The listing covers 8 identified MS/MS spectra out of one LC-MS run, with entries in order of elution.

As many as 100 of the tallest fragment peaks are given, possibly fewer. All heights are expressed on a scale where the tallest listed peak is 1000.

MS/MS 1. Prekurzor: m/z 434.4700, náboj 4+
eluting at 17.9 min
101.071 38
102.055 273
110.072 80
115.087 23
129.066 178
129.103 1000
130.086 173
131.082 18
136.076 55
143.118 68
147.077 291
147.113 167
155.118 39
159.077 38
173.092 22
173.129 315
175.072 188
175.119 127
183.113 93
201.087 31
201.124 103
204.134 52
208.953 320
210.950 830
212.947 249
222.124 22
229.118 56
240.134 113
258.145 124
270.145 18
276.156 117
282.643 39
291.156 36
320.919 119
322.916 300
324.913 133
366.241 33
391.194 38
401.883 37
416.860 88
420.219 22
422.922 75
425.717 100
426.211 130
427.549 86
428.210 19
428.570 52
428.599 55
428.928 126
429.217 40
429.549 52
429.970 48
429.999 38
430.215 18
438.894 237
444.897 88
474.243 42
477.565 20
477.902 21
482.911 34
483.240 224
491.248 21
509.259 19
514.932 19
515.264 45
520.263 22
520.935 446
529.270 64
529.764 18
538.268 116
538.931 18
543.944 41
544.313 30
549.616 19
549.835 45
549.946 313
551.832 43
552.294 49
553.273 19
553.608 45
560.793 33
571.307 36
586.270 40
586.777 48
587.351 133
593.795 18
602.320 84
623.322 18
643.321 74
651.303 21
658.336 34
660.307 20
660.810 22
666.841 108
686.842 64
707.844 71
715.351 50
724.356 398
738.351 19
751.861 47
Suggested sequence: SSLDEKQKREEEEK (high)
Measured neutral mass: 1733.851 Da
Order not fixed by the main ion series: K8-E12
Peak identities: 147.113 y1; 276.156 y2; 474.243 y7 2+; 538.268 y8 2+; 602.320 y9 2+; 401.883 y9 3+; 666.841 y10 2+; 444.897 y10 3+; 724.356 y11 2+; 483.240 y11 3+; 520.935 y12 3+; 549.946 y13 3+; 175.072 b2; 129.103 y1-H2O; 130.086 y1-NH3; 258.145 y2-H2O; 529.270 y8-H2O 2+; 529.764 y8-NH3 2+; 715.351 y11-H2O 2+; 270.145 b3-H2O; 147.077 a2; 429.970 precursor-H2O 4+; 430.215 precursor-NH3 4+; 101.071 Imm-Q; 102.055 Imm-E

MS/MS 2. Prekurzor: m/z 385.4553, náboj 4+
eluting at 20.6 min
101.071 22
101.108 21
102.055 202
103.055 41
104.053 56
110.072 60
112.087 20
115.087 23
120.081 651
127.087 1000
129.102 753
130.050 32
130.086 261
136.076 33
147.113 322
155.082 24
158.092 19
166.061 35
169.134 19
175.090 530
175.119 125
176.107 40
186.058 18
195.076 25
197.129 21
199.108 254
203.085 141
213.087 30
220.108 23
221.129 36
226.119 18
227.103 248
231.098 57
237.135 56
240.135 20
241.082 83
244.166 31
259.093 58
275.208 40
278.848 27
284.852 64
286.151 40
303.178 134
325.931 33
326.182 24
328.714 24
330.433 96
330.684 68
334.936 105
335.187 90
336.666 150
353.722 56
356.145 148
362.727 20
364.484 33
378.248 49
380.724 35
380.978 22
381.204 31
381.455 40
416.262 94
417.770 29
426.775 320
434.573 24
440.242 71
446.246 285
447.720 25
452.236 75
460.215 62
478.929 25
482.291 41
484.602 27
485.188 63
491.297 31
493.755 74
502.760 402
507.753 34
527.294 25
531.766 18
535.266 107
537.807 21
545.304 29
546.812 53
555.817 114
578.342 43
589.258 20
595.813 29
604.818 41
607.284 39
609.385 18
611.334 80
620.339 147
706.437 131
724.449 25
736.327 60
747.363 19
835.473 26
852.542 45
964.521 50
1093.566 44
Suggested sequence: AMPEEEPVRGPAKK (high)
Measured neutral mass: 1537.792 Da
Order not fixed by the main ion series: A1-M2, R9-A12
Peak identities: 147.113 y1; 275.208 y2; 328.714 y6 2+; 378.248 y7 2+; 852.542 y8; 426.775 y8 2+; 284.852 y8 3+; 491.297 y9 2+; 555.817 y10 2+; 620.339 y11 2+; 446.246 y12 3+; 334.936 y12 4+; 203.085 b2; 129.102 y1-H2O; 130.086 y1-NH3; 482.291 y9-H2O 2+; 546.812 y10-H2O 2+; 611.334 y11-H2O 2+; 175.090 a2; 226.119 int(GPA); 356.145 int(PEE); 485.188 int(PEEE); 578.342 int(PVRGPA); 101.108 Imm-K; 102.055 Imm-E; 104.053 Imm-M; 112.087 Imm-R-NH3; 335.187 y12 4+ 13C

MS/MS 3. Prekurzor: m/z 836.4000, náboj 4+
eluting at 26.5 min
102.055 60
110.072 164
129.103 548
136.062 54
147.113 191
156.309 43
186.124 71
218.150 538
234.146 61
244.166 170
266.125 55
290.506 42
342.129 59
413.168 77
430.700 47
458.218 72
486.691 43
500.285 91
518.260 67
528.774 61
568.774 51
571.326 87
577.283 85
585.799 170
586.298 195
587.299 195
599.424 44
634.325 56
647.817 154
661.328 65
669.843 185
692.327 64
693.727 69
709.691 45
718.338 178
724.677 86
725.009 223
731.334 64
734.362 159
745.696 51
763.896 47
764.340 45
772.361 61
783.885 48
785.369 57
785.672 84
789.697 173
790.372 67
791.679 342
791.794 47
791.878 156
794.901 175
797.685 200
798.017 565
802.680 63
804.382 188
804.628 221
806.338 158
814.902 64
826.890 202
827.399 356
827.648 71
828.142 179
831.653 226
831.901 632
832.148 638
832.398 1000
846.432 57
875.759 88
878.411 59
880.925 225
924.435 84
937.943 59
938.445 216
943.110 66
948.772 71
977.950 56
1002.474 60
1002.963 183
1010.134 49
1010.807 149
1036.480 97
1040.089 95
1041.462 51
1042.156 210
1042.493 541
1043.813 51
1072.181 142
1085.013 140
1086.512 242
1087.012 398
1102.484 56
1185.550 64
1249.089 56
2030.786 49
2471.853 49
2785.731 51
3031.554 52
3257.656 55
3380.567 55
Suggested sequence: KGKADAGKEGNNPAEN(deam)GDAKTDQAQKAEGAGDAK (high)
Measured neutral mass: 3341.571 Da
Order not fixed by the main ion series: K3-D5, G7-N11, G17-D18, A19-D22, Q23-A24, A27-E28, G29-D32
Peak identities: 147.113 y1; 218.150 y2; 518.260 y6; 718.338 y8; 846.432 y9; 587.299 y12 2+; 794.901 y16 2+; 880.925 y18 2+; 938.445 y19 2+; 1002.963 y20 2+; 1087.012 y22 2+; 725.009 y22 3+; 1072.181 y33 3+; 804.382 y33 4+; 186.124 b2; 500.285 b5; 571.326 b6; 528.774 b11 2+; 585.799 b12 2+; 634.325 b13 2+; 669.843 b14 2+; 734.362 b15 2+; 791.878 b16 2+; 790.372 b24 3+; 1249.089 b25 2+; 875.759 b26 3+; 1042.493 b32 3+; 129.103 y1-H2O; 577.283 b12-NH3 2+; 661.328 b14-NH3 2+; 831.901 precursor-H2O 4+; 832.148 precursor-NH3 4+; 413.168 int(PAEN(deam)); 102.055 Imm-E; 586.298 b12 2+ 13C; 804.628 y33 4+ 13C; 832.398 precursor-NH3 4+ 13C

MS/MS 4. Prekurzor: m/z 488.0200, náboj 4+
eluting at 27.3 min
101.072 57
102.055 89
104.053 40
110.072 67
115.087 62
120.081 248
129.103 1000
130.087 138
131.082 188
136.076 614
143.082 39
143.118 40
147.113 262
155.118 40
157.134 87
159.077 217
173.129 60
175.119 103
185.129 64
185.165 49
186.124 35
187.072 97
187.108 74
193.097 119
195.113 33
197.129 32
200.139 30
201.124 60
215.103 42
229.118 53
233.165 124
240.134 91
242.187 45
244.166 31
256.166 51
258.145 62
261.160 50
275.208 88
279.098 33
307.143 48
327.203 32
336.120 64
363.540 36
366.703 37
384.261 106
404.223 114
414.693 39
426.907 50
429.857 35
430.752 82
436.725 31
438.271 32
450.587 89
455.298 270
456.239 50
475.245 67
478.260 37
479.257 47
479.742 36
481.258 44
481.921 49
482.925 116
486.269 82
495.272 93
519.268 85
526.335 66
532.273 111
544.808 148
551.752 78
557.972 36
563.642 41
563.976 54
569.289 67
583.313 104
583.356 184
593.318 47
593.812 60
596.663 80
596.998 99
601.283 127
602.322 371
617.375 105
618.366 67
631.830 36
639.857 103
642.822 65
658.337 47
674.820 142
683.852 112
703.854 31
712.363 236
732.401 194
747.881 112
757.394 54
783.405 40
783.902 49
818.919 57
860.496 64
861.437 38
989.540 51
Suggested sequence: KALAAAGYDVEKN(deam)NSRIK (fairly high)
Measured neutral mass: 1948.051 Da
Order not fixed by the main ion series: K1-A2, N14-I17
Peak identities: 147.113 y1; 617.375 y5; 732.401 y6; 366.703 y6 2+; 860.496 y7; 430.752 y7 2+; 989.540 y8; 495.272 y8 2+; 544.808 y9 2+; 363.540 y9 3+; 602.322 y10 2+; 683.852 y11 2+; 456.239 y11 3+; 712.363 y12 2+; 475.245 y12 3+; 747.881 y13 2+; 783.405 y14 2+; 818.919 y15 2+; 200.139 b2; 384.261 b4; 455.298 b5; 526.335 b6; 583.356 b7; 129.103 y1-H2O; 130.087 y1-NH3; 242.187 y2-H2O; 486.269 y8-H2O 2+; 593.318 y10-H2O 2+; 593.812 y10-NH3 2+; 703.854 y12-NH3 2+; 438.271 b5-NH3; 658.337 b13-NH3 2+; 256.166 int(ALA); 327.203 int(ALAA); 336.120 int(GYD); 102.055 Imm-E; 136.076 Imm-Y; 783.902 y14 2+ 13C

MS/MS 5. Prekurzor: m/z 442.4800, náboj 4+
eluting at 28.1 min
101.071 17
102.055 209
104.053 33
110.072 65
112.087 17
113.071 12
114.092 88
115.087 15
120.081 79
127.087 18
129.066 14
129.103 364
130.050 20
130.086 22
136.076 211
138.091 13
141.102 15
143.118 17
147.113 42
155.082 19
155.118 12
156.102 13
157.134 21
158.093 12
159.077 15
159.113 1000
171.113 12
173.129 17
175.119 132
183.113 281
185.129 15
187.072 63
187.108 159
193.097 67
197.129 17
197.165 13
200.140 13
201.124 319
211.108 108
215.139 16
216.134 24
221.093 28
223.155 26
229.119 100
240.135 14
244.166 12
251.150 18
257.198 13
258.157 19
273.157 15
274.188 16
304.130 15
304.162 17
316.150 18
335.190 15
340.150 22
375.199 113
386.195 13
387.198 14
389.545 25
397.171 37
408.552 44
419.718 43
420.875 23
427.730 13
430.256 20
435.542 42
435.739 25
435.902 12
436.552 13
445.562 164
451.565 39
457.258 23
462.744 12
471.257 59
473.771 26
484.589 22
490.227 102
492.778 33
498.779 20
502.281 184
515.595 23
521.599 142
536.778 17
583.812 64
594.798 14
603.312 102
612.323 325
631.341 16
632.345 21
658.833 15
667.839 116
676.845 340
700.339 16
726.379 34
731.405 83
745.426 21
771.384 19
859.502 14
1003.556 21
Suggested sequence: SVEVEGYGSKKIDAER (high)
Measured neutral mass: 1765.891 Da
Order not fixed by the main ion series: S1-V2
Peak identities: 175.119 y1; 304.162 y2; 375.199 y3; 490.227 y4; 603.312 y5; 731.405 y6; 859.502 y7; 430.256 y7 2+; 473.771 y8 2+; 1003.556 y9; 502.281 y9 2+; 335.190 y9 3+; 583.812 y10 2+; 389.545 y10 3+; 612.323 y11 2+; 408.552 y11 3+; 676.845 y12 2+; 451.565 y12 3+; 726.379 y13 2+; 484.589 y13 3+; 187.108 b2; 316.150 b3; 158.093 y1-NH3; 667.839 y12-H2O 2+; 159.113 a2; 159.077 int(EG-CO); 187.072 int(EG); 193.097 int(GY-CO); 201.124 int(VE-CO); 211.108 int(VE-H2O); 216.134 int(SK); 221.093 int(GY); 229.119 int(VE); 257.198 int(KK); 273.157 int(GSK); 102.055 Imm-E; 112.087 Imm-R-NH3; 136.076 Imm-Y

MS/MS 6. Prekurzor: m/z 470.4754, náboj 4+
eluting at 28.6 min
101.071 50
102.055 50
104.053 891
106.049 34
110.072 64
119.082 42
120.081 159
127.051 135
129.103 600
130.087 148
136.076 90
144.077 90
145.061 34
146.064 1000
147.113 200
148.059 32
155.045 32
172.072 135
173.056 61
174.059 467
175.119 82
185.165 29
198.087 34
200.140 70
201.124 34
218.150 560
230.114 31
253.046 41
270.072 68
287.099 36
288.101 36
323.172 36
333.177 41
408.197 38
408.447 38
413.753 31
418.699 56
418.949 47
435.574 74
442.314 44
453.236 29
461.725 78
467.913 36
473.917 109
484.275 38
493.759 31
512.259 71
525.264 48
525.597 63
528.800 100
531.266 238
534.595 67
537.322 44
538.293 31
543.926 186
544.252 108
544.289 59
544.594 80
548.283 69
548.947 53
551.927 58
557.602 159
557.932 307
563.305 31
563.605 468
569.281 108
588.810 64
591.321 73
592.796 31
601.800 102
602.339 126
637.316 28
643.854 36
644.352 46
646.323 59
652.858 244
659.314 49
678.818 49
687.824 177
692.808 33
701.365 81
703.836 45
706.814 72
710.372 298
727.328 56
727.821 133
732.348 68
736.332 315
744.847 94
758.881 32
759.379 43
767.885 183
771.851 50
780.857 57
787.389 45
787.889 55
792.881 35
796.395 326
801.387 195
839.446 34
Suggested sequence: (ac)-MNGDDTFAKRPRDDAK (high)
Measured neutral mass: 1877.872 Da
Order not fixed by the main ion series: A8-R10, P11-D13
Peak identities: 147.113 y1; 218.150 y2; 333.177 y3; 701.365 y6; 528.800 y9 2+; 602.339 y10 2+; 652.858 y11 2+; 435.574 y11 3+; 710.372 y12 2+; 473.917 y12 3+; 767.885 y13 2+; 512.259 y13 3+; 796.395 y14 2+; 531.266 y14 3+; 569.281 y15 3+; 174.059 b1; 288.101 b2; 129.103 y1-H2O; 130.087 y1-NH3; 200.140 y2-H2O; 201.124 y2-NH3; 839.446 y7-H2O; 484.275 y8-H2O 2+; 643.854 y11-H2O 2+; 758.881 y13-H2O 2+; 759.379 y13-NH3 2+; 787.389 y14-H2O 2+; 787.889 y14-NH3 2+; 146.064 a1; 144.077 int(NG-CO); 145.061 int(GD-CO); 172.072 int(NG); 173.056 int(GD); 287.099 int(NGD); 104.053 Imm-M; 120.081 Imm-F; 644.352 y11-H2O 2+ 13C

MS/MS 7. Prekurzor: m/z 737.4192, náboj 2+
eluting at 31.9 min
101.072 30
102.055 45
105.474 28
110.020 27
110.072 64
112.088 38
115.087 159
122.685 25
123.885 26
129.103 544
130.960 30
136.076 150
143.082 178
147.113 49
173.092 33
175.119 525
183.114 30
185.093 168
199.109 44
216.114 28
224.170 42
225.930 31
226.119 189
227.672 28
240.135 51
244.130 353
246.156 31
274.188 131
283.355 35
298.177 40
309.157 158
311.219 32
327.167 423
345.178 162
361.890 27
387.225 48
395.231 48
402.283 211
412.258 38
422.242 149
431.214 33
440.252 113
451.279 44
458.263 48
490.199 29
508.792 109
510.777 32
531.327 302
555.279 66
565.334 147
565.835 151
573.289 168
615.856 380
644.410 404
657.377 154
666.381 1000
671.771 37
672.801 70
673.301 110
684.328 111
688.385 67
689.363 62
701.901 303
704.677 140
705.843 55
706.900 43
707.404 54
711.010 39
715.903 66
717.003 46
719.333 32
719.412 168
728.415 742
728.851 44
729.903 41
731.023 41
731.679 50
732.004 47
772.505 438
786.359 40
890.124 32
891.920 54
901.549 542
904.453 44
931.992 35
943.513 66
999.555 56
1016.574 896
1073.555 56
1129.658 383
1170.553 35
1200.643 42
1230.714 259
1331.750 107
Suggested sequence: AATTLDEKIEKVR (high)
Measured neutral mass: 1472.824 Da
Order not fixed by the main ion series: none
Peak identities: 175.119 y1; 274.188 y2; 402.283 y3; 531.327 y4; 644.410 y5; 772.505 y6; 901.549 y7; 451.279 y7 2+; 1016.574 y8; 508.792 y8 2+; 1129.658 y9; 565.334 y9 2+; 1230.714 y10; 615.856 y10 2+; 1331.750 y11; 666.381 y11 2+; 701.901 y12 2+; 143.082 b2; 244.130 b3; 345.178 b4; 458.263 b5; 573.289 b6; 943.513 b9; 1200.643 b11; 999.555 y8-NH3; 657.377 y11-H2O 2+; 226.119 b3-H2O; 327.167 b4-H2O; 440.252 b5-H2O; 555.279 b6-H2O; 684.328 b7-H2O; 115.087 a2; 728.415 precursor-H2O 2+; 173.092 int(AT); 387.225 int(ATTL); 431.214 int(TTLD); 102.055 Imm-E; 112.088 Imm-R-NH3; 565.835 y9 2+ 13C

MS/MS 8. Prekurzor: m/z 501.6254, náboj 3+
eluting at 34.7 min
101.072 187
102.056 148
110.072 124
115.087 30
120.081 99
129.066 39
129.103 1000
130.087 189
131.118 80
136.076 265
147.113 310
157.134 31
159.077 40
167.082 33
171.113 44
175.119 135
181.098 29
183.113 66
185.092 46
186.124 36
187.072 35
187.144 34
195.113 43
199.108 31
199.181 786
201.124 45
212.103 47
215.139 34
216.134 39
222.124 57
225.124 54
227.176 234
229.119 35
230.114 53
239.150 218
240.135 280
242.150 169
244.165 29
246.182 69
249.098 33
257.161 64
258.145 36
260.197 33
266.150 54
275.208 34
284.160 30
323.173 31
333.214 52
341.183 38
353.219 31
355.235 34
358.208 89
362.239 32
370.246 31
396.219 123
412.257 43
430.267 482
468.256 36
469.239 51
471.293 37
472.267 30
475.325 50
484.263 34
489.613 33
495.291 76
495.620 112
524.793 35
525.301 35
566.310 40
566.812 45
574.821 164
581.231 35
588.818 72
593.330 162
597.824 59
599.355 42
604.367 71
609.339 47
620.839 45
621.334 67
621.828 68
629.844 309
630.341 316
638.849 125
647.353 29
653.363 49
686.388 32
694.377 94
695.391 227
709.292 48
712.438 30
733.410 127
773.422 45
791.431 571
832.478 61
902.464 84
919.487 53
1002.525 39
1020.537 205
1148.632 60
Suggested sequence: ILQKTQPTYPSVK (high)
Measured neutral mass: 1501.854 Da
Order not fixed by the main ion series: none
Peak identities: 147.113 y1; 246.182 y2; 333.214 y3; 430.267 y4; 593.330 y5; 694.377 y6; 791.431 y7; 396.219 y7 2+; 919.487 y8; 1020.537 y9; 1148.632 y10; 574.821 y10 2+; 638.849 y11 2+; 695.391 y12 2+; 227.176 b2; 355.235 b3; 712.438 b6; 129.103 y1-H2O; 130.087 y1-NH3; 412.257 y4-H2O; 773.422 y7-H2O; 902.464 y8-NH3; 1002.525 y9-H2O; 566.310 y10-NH3 2+; 629.844 y11-H2O 2+; 630.341 y11-NH3 2+; 686.388 y12-H2O 2+; 620.839 b11-NH3 2+; 199.181 a2; 495.620 precursor-H2O 3+; 167.082 int(PS-H2O); 171.113 int(PT-CO); 181.098 int(PT-H2O); 185.092 int(PS); 199.108 int(PT); 212.103 int(TQ-H2O); 230.114 int(TQ); 242.150 int(LQ); 257.161 int(QK); 266.150 int(PSV-H2O); 284.160 int(PSV); 358.208 int(QKT); 370.246 int(LQK); 471.293 int(LQKT); 101.072 Imm-Q; 136.076 Imm-Y; 566.812 y10-NH3 2+ 13C

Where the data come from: Sample organism: Homo sapiens. The study develops serial RNA interactome capture (serIC), repeated oligo-dT purification of UV-crosslinked poly(A) RNA-protein complexes, and applies it to nuclei of proliferating K562 cells to define the nuclear RNA-binding proteome. UV-crosslinked samples are compared with non-crosslinked controls across several replicate experiments. Whole proteomes of nuclear and cytoplasmic fractions are also measured for protein abundance. The sample: strain: K562; material: nuclear fraction; extract: total protein; method: nanoLC-MS/MS Q Exactive Plus, data-dependent. The enzyme used for digestion was trypsin. Ion dissociation was performed by HCD.